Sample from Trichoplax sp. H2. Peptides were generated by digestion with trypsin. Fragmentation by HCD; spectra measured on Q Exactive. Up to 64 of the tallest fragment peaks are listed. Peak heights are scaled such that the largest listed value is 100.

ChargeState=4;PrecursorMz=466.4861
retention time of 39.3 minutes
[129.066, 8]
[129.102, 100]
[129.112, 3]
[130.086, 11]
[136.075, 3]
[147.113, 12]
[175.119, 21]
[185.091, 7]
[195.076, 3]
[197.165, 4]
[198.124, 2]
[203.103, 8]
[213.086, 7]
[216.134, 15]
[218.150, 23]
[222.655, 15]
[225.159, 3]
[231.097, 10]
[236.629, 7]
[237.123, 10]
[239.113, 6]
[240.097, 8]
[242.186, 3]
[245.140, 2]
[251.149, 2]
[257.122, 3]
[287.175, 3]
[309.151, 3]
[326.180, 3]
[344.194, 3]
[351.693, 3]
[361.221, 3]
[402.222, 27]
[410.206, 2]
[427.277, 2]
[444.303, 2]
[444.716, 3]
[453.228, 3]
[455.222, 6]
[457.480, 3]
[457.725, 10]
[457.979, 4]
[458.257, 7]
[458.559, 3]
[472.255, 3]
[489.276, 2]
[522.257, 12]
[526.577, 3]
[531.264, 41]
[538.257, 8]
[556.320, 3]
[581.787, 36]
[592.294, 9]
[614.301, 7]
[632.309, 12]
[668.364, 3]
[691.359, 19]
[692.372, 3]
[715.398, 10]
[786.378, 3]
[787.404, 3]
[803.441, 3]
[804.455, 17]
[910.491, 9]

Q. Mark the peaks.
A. 129.112 is immonium R, 175.119 is y1, 198.124 is b2-H2O, 216.134 is b2, 222.655 is y3 2+, 236.629 is b4 2+, 287.175 is y4 2+, 326.180 is b3-H2O, 344.194 is b3, 351.693 is y5 2+, 402.222 is y6 2+, 427.277 is y3-NH3, 444.303 is y3, 455.222 is b4-NH3, 472.255 is b4, 522.257 is y8-H2O 2+, 531.264 is y8 2+, 556.320 is y4-NH3, 581.787 is y9 2+, 632.309 is y10 2+, 803.441 is y6

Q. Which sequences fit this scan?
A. SKQQQTTEETEEIRR
P(correct): 99%

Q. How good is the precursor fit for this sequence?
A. The expected m/z is 466.4855, making the error +1.2 ppm.

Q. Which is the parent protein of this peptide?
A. 40S ribosomal protein S8 (TRIADDRAFT_32098, B3SA16, Trichoplax adhaerens), residues 129 to 143.

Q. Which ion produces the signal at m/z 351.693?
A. m/z 351.693: y5 2+, the last 5 residues (EEIRR), charge 2+.

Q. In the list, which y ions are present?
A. y1, y3, y4, y5, y6, y8, y9 and y10.